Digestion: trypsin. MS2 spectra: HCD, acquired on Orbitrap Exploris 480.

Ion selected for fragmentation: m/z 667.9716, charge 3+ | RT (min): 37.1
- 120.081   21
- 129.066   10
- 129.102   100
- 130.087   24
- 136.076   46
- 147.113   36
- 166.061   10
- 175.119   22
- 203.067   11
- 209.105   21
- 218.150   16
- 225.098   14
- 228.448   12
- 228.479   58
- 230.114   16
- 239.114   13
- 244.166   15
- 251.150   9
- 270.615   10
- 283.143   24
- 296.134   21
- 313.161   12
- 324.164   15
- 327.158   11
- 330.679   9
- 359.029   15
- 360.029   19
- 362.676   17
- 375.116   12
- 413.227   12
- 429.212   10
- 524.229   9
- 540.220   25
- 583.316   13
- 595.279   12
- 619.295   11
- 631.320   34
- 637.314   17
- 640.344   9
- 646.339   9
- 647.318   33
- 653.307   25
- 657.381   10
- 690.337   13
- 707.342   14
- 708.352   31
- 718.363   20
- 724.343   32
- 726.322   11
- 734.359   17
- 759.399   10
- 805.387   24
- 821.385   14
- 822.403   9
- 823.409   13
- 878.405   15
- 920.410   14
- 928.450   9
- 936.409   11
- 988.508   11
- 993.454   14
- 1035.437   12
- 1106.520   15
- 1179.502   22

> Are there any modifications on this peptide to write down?
Yes, the peptide carries oxidation on M5.

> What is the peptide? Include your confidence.
AHSPM(+15.99)IAVGSDDSSPNAMAK (confident, 99%)

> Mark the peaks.
147.113  y1
218.150  y2
631.320  y6
718.363  y7
805.387  y8
920.410  y9
1035.437  y10
1179.502  y12
209.105  b2
296.134  b3
540.220  b5
270.615  b5^2
653.307  b6
327.158  b6^2
724.343  b7
362.676  b7^2
823.409  b8
129.102  y1-18
130.087  y1-17
375.116  GSDD internal

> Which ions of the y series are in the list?
y1, y2, y6, y7, y8, y9, y10 and y12.

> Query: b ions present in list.
b2, b3, b5, b6, b7 and b8.

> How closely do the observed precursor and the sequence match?
Error -0.1 ppm vs. calculated m/z 667.9717.